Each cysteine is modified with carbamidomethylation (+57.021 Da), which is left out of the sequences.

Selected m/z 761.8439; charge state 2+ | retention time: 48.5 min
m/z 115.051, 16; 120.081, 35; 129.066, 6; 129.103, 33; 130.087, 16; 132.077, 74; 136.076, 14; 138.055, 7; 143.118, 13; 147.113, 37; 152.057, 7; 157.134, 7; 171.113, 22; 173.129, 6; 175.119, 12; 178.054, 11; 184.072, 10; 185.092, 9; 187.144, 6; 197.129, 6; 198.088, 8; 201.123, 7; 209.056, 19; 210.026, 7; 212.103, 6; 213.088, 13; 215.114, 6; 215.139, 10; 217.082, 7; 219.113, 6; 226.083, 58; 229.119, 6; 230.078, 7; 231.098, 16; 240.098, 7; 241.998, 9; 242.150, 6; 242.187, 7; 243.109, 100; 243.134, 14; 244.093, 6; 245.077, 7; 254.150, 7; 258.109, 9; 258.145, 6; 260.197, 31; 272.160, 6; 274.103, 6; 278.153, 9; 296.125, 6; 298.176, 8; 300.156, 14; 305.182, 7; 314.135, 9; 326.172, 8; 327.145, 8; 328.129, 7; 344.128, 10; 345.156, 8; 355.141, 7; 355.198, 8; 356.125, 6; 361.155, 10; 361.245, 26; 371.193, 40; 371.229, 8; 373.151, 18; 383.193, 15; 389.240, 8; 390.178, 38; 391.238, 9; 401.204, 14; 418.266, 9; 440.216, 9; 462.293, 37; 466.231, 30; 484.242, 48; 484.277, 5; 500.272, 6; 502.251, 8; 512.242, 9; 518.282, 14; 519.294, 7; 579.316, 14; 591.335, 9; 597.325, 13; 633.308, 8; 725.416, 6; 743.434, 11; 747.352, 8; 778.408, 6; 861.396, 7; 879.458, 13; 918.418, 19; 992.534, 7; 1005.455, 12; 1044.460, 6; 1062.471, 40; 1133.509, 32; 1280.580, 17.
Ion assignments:
120.081 F immonium
129.103 y1-H2O
130.087 y1-NH3
147.113 y1
215.114 a2
226.083 b2-NH3
242.187 y2-H2O
243.109 b2
260.197 y2
371.229 y3-H2O
373.151 b3-NH3
389.240 y3
390.178 b3
500.272 y4-H2O
518.282 y4
633.308 y5
747.352 y6
861.396 y7
918.418 y8
1005.455 y9
1044.460 y10-H2O
1062.471 y10
1133.509 y11
1280.580 y12
Leading candidate: NQFAGSGNNDEELK [firm]
Modified residues: none; Monoisotopic mass: 1521.6696 Da; Cleavages seen: 12 of 13; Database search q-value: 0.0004; Stretches of unproven order: N1-Q2

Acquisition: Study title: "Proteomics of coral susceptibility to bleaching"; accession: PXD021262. Experimental condition: organism: Montipora capitata; material: coral tissue and skeletal matrix. Proteins were digested with trypsin. Instrument = Q Exactive; fragmentation = HCD.